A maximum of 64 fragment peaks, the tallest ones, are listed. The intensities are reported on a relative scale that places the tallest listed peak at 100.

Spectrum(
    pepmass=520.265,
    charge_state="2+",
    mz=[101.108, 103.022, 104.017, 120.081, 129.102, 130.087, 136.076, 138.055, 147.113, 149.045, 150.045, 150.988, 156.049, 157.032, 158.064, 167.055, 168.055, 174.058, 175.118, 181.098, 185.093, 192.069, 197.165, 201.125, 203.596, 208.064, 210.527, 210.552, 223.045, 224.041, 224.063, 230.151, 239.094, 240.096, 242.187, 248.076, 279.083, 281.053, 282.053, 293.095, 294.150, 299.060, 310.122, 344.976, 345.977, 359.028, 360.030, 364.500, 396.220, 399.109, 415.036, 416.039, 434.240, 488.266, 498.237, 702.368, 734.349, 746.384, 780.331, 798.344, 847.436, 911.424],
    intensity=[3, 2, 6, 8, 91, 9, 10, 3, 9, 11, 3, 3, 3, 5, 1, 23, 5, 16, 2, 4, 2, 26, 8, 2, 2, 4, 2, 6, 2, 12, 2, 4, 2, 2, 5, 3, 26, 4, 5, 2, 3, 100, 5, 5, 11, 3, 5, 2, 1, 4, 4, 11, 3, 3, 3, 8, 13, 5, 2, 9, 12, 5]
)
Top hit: KLGNEGFM[+15.9949]K
Posterior probability: 90%
Modified residues: oxidation on M8
Chemical formula: C45H74N12O14S
Explained intensity: 34%
Backbone bonds with an ion: 5 of 8
Species: Bacillus subtilis
Precursor neutral mass: 1038.515 Da
Fragment ions: 101.108 = a1, 120.081 = imm. F, 129.102 = y1-H2O, 130.087 = y1-NH3, 147.113 = y1, 230.151 = y2-CH4SO, 242.187 = b2, 294.150 = y2, 396.220 = b4-NH3, 434.240 = y4-CH4SO, 488.266 = precursor-CH4SO++, 498.237 = y4, 734.349 = y7-CH4SO, 746.384 = b7, 780.331 = y7-H2O, 798.344 = y7, 847.436 = y8-CH4SO, 911.424 = y8

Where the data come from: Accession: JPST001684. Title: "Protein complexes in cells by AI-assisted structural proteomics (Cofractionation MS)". The sample material stems from Bacillus subtilis subsp. subtilis str. 168. Sample details: strain: 168. The digestion used trypsin. Run on Q Exactive.